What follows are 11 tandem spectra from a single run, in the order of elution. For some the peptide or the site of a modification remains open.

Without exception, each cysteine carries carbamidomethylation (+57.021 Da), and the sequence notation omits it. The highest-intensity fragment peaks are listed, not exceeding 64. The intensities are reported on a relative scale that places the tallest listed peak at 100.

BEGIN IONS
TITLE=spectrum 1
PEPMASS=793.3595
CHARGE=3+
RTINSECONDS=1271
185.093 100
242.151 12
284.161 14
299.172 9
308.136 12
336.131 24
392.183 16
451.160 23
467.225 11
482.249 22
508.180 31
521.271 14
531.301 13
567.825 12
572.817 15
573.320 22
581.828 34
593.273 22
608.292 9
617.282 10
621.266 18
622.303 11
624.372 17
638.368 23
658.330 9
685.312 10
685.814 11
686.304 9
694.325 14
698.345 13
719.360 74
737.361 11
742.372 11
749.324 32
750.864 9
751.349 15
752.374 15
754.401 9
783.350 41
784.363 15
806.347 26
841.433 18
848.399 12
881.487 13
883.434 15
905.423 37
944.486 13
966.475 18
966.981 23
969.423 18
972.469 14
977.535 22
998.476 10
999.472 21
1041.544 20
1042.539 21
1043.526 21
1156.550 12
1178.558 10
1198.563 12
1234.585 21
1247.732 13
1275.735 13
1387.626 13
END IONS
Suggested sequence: not identified
Observed mass: 2377.057 Da

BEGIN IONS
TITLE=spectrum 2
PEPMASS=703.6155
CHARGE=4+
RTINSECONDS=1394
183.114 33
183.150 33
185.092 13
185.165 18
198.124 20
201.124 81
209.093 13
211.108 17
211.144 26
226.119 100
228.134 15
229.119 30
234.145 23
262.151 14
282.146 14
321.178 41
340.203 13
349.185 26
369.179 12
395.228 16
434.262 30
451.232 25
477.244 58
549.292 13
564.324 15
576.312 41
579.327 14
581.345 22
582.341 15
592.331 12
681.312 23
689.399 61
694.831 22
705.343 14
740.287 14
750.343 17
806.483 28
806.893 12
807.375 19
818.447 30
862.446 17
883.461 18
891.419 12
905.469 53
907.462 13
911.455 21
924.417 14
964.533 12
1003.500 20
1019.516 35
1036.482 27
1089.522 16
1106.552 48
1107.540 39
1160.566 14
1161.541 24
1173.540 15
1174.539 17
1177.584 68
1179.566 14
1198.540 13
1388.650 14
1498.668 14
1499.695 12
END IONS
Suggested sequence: LNKPQPQPSPLLSTHHTQEEDISSK, probability 0.99
Molecular formula: C121H195N35O42; Calculated monoisotopic mass: 2810.4199 Da; Bonds covered: 12 of 24; Protein: DNA excision repair protein ERCC-6-like (ERCC6L, Q2NKX8); Observed mass: 2810.433 Da
Labelled peaks:
321.178 → y3+
1107.540 → y20-NH3++
434.262 → y4+
1036.482 → y9+
451.232 → internal PQPQ
234.145 → y2+
581.345 → b5+
911.455 → y16++
1003.500 → y18++
807.375 → y7+
211.108 → b2-NH3+
1174.539 → y10+ isotope
395.228 → internal PSPL
1173.540 → y10+
228.134 → b2+
1498.668 → y13+
282.146 → internal PSP
549.292 → y5+
592.331 → b11-NH3++

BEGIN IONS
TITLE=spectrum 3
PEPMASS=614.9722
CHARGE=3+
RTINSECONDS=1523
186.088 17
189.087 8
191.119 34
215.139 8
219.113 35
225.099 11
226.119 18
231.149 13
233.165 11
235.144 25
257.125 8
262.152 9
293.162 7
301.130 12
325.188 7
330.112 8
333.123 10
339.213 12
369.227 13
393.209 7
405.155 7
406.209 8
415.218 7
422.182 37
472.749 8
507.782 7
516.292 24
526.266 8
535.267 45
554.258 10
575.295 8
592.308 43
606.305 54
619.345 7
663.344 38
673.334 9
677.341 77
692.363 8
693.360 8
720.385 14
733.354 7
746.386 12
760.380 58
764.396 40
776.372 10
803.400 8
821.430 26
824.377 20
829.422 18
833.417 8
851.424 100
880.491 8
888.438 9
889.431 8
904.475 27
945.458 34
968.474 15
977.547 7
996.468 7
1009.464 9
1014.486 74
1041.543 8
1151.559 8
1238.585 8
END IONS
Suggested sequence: KFLDTSHYSTAGSSSVR, probability 0.90
Molecular formula: C79H123N23O28; Calculated monoisotopic mass: 1841.8908 Da; Bonds covered: 7 of 16; Protein: Exocyst complex component 4 (EXOC4, Q96A65); Observed mass: 1841.895 Da
Labelled peaks:
851.424 → y9+
1014.486 → y10+
592.308 → y6+
764.396 → y8+
663.344 → y7+
829.422 → b7+
746.386 → y8-H2O+
776.372 → b15-H2O++
1151.559 → y11+
1238.585 → y12+
692.363 → b6+
406.209 → b7-H2O++
833.417 → y9-H2O+
415.218 → b7++
996.468 → y10-H2O+

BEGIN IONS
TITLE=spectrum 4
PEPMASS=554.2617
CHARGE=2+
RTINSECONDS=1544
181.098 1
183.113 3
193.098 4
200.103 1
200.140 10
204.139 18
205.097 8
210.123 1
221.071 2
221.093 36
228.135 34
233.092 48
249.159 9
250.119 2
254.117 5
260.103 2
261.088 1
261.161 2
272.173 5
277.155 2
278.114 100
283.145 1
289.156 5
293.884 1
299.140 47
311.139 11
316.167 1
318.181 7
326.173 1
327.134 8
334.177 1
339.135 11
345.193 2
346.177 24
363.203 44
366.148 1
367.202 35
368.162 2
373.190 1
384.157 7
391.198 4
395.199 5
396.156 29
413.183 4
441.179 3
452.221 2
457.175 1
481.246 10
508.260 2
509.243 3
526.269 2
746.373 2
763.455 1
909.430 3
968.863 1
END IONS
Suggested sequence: unidentified
Observed mass: 1106.509 Da

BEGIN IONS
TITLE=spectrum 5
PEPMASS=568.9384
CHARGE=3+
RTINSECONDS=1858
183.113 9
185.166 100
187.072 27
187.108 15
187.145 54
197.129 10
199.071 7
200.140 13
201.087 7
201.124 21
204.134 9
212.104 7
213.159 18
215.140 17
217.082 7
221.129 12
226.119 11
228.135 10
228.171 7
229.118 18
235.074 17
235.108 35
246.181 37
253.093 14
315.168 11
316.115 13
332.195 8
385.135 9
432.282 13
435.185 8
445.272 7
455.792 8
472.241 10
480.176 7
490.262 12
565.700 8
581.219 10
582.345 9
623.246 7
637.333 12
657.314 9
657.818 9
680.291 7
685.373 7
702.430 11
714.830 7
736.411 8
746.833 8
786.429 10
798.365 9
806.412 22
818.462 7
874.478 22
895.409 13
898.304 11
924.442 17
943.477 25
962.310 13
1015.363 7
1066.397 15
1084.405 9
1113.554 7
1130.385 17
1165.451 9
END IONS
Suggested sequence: VLDAESM(ox)HDCVSVVK, probability 0.90
Molecular formula: C70H117N19O26S2; Calculated monoisotopic mass: 1703.7859 Da; Bonds covered: 5 of 14; Protein: E3 ubiquitin-protein ligase HUWE1 (HUWE1, Q7Z6Z7); Observed mass: 1703.793 Da
Labelled peaks:
185.166 → a2+
246.181 → y2+
943.477 → y8+
806.412 → y7+
213.159 → b2+
316.115 → internal DAE
432.282 → y4+
472.241 → y8++
746.833 → y13++
714.830 → y13-CH4SO++
228.171 → y2-H2O+

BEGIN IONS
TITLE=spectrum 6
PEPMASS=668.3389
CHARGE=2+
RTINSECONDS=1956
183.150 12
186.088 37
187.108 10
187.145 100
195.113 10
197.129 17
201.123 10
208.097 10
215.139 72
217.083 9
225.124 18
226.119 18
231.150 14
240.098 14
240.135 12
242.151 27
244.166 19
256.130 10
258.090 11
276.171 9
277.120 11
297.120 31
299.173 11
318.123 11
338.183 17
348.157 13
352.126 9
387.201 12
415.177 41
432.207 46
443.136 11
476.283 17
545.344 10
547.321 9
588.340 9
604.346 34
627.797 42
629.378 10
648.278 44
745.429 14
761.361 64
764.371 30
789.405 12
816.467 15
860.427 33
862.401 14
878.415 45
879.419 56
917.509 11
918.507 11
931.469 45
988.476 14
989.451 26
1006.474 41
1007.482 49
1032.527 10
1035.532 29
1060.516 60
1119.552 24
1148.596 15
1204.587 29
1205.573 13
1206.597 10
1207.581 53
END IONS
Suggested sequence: KFEAVLSEPCR, probability 0.99
Molecular formula: C58H94N16O18S; Calculated monoisotopic mass: 1334.6653 Da; Bonds covered: 7 of 10; Protein: Midasin (MDN1, Q9NU22); Observed mass: 1334.663 Da
Labelled peaks:
761.361 → y6+
1060.516 → y9+
1207.581 → y10+
432.207 → y3+
931.469 → y8+
648.278 → y5+
415.177 → y3-NH3+
860.427 → y7+
348.157 → internal FEA
387.201 → b3-H2O+
318.123 → y2-NH3+
276.171 → b2+

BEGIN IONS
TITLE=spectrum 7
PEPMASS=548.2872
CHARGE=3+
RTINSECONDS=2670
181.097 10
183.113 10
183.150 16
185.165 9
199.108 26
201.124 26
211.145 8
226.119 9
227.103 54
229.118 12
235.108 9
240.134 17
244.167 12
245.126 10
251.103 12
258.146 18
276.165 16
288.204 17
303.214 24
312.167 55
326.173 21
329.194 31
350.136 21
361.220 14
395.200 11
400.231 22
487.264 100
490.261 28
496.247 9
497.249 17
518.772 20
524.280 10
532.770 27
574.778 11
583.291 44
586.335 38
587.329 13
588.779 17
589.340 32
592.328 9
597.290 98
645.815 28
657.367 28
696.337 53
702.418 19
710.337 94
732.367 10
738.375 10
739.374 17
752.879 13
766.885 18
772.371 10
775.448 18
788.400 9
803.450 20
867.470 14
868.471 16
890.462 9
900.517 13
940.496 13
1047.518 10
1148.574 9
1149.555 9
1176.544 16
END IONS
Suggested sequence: no peptide assigned
Observed mass: 1641.840 Da

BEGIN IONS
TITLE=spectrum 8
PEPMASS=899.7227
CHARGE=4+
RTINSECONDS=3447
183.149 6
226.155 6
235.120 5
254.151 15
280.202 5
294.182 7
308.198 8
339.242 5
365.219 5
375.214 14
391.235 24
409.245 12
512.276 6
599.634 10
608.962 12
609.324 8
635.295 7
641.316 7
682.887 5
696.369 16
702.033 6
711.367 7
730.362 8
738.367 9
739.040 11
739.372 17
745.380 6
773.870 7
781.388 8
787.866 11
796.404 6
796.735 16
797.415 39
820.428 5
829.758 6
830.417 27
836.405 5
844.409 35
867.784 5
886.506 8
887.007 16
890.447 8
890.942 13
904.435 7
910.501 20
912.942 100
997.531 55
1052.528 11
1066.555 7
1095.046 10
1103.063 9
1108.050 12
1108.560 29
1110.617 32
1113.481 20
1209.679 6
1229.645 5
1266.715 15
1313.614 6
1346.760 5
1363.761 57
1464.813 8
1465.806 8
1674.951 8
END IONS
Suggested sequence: AFRHPEEMDRPHAPH(ox)PPLTPGVLSLTSFTSVR, probability 0.40; AFRHPEEM(ox)DRPHAPHPPLTPGVLSLTSFTSVR, probability 0.35; AFRHPEEMDRPHAP(ox)HPPLTPGVLSLTSFTSVR, probability 0.05
The peaks do not settle the modification site.
Observed mass: 3594.862 Da
Labelled peaks (first sequence):
1363.761 → y13+
997.531 → y9+
797.415 → y7+
1110.617 → y10+
1108.560 → b19-H2O++ isotope
910.501 → y8+
1113.481 → b9+
696.369 → y6+
887.007 → y17++ isotope
254.151 → internal PGV
1266.715 → y12+
375.214 → b3+
1108.050 → b19-H2O++
409.245 → internal PPLT
787.866 → b13++
738.367 → b6+
886.506 → y17++
308.198 → internal PPL
609.324 → b5+
1465.806 → y14+ isotope
1464.813 → y14+
1674.951 → y16+
635.295 → b10++
1209.679 → y11+
512.276 → b4+
836.405 → b14++

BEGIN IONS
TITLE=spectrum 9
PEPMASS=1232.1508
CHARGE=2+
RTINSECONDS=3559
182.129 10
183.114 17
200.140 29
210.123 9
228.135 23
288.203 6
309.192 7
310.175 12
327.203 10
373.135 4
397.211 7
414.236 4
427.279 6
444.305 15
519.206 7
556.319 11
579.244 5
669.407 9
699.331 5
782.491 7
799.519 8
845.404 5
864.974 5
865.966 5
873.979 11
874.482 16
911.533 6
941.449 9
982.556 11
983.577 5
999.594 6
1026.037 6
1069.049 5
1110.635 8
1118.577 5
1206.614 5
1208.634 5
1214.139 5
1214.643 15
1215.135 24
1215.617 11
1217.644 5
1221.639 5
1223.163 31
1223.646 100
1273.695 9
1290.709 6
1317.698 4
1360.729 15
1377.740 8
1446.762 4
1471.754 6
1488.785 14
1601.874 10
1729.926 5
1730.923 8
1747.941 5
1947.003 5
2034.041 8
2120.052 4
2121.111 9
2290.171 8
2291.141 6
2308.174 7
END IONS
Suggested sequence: QVVSSSEQLQSYQAEIIELRR, probability 0.99
Molecular formula: C105H175N31O37; Calculated monoisotopic mass: 2462.2765 Da; Bonds covered: 10 of 20; Observed mass: 2462.287 Da
Labelled peaks:
200.140 → a2+
228.135 → b2+
874.482 → y14++ isotope
1360.729 → y11-NH3+
444.305 → y3+
1488.785 → y12-NH3+
310.175 → b3-NH3+
873.979 → y14++
556.319 → y4-NH3+
1601.874 → y13-NH3+
327.203 → b3+
669.407 → y5-NH3+
210.123 → b2-H2O+
1273.695 → y10-NH3+
1110.635 → y9-NH3+
1377.740 → y11+
1730.923 → y14-NH3+ isotope
799.519 → y6+
397.211 → b4-NH3+
309.192 → b3-H2O+
782.491 → y6-NH3+
1290.709 → y10+
427.279 → y3-NH3+
911.533 → y7-NH3+
999.594 → y8+
1729.926 → y14-NH3+
864.974 → y14-H2O++
845.404 → b8+
1118.577 → y19++
1069.049 → y18++
699.331 → b7-H2O+
414.236 → b4+
2120.052 → y18-NH3+

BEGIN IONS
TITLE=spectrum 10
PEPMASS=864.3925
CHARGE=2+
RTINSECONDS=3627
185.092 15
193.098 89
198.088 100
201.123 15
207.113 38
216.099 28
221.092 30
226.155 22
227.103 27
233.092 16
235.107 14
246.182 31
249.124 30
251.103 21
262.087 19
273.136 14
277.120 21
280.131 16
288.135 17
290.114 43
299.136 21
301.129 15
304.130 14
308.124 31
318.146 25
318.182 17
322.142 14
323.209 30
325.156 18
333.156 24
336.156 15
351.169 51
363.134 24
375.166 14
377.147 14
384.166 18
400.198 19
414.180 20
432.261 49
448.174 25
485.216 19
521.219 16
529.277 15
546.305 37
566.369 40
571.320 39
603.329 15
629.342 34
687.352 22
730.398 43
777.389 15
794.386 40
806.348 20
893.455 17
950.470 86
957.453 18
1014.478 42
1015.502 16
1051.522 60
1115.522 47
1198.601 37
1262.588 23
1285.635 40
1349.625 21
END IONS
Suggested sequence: no confident match
Observed mass: 1726.770 Da

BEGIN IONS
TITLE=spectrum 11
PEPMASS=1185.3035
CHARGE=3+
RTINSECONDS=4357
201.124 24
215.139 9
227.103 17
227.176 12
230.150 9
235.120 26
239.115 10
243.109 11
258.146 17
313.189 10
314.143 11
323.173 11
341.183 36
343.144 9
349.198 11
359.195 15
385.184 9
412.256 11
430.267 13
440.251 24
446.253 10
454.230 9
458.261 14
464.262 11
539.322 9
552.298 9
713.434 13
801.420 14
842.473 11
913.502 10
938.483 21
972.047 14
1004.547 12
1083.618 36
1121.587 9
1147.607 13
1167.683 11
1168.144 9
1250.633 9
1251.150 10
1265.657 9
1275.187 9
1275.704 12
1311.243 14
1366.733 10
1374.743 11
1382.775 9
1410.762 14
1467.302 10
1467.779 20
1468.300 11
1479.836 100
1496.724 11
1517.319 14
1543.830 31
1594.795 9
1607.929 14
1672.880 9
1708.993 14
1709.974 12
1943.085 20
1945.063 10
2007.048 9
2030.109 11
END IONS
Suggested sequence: SLTGVVNAQALTSAFSPHTKPWIGLAEALGTLM(ox)R, probability 0.60
Observed mass: 3552.889 Da
Labelled peaks:
1479.836 → y14-CH4SO+
341.183 → b4-H2O+
1083.618 → y11-CH4SO+
1543.830 → y14+
201.124 → b2+
440.251 → b5-H2O+
1943.085 → y18-CH4SO+
359.195 → b4+
458.261 → b5+
1607.929 → y15-CH4SO+
430.267 → a5+
1147.607 → y11+
713.434 → y7-CH4SO+
842.473 → y8-CH4SO+
2030.109 → y19-CH4SO+
1250.633 → y23++
539.322 → b6-H2O+
1382.775 → y13-CH4SO+
2007.048 → y18+

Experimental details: The sample material stems from Homo sapiens. Experimental condition: material: cells (anti-HA immunoprecipitate); genotype: HA-iRhom2 wild type; treatment: GFP control; medium: DMEM high glucose with 10% FBS; extract: anti-HA pull-down, on-bead tryptic digest. Enzymatic digestion was performed using trypsin. The instrument in this experiment was Q Exactive; ions were fragmented by HCD.